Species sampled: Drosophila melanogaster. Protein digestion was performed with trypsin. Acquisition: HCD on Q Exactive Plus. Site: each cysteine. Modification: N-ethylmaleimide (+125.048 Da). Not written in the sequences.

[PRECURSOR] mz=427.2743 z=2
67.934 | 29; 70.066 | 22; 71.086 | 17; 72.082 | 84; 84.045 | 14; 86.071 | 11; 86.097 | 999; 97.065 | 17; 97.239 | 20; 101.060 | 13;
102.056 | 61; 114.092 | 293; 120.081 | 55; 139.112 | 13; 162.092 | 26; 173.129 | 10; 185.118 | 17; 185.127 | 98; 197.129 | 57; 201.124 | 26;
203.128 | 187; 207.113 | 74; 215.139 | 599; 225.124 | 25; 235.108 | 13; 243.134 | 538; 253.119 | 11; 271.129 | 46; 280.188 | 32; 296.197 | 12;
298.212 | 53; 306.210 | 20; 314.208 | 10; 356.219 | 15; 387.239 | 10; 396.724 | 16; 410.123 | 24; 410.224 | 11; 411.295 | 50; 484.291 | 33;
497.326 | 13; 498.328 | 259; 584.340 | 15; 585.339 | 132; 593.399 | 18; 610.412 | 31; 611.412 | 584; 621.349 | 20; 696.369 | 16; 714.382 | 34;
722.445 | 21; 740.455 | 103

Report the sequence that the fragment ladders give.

Given a precursor m/z of 427.2743 and a charge of 2+, the neutral mass equals 852.534 Da.

y series, reading in from the C-terminus, initial value water plus a proton (19.018):
y1 185.127: +166.109 = R(+10.01)
y2 298.212: +113.085 = L/I
y3 411.295: +113.083 = L/I
y4 498.328: +87.033 = S
y5 611.412: +113.084 = L/I
y6 740.455: +129.043 = E
Whole peptide (MH+) minus the last y ion: 113.09 = L/I

b-ion series, N-terminus onward, starting at 1.007 (a proton):
b2 243.134: +242.127 = a mass that would fit E + L/I, or K + N
b3 356.219: +113.085 = L/I

LELSILR[Label:13C(6)15N(4)] matches; calculated mass 852.531 Da. Caveat: nothing in these steps tells L from I.

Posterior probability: 0.99
Explained peaks:
m/z 84.045: imm E-H2O
m/z 86.097: imm L/I
m/z 102.056: imm E
m/z 173.129: internal-LS-CO
m/z 185.127: y1
m/z 201.124: internal-LS
m/z 215.139: a2
m/z 225.124: b2-H2O
m/z 243.134: b2
m/z 296.197: internal-LSI-H2O
m/z 298.212: y2
m/z 306.210: y5²⁺
m/z 314.208: internal-LSI
m/z 356.219: b3
m/z 411.295: y3
m/z 498.328: y4
m/z 593.399: y5-H2O
m/z 611.412: y5
m/z 722.445: y6-H2O
m/z 740.455: y6